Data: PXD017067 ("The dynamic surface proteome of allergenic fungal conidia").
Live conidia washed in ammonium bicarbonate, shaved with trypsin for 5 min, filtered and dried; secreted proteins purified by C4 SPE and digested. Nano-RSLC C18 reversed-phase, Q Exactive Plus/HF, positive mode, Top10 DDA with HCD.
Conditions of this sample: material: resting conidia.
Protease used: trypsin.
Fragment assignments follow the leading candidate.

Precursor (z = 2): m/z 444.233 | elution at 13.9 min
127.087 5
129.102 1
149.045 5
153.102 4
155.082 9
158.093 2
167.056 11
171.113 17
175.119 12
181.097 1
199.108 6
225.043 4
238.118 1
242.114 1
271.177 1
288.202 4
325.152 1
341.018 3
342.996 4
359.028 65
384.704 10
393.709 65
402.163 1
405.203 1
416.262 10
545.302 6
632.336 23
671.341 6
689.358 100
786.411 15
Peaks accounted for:
127.09 → int PG-CO
155.08 → int PG
158.09 → y1-NH3
171.11 → a2
175.12 → y1
181.10 → b2-H2O
199.11 → b2
238.12 → b3-H2O
242.11 → int PGS
271.18 → y2-NH3
288.20 → y2
325.15 → b4-H2O
384.70 → y7-H2O^2
393.71 → y7^2
402.16 → int GSEQ
416.26 → y3
545.30 → y4
632.34 → y5
671.34 → y6-H2O
689.36 → y6
786.41 → y7
Ranking:
- TPGSEQIR: confident
Calculated mass: 886.4508 Da; Bond coverage: 7 of 7; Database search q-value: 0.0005; Neutral mass: 886.451 Da; Order not shown by the fragments: none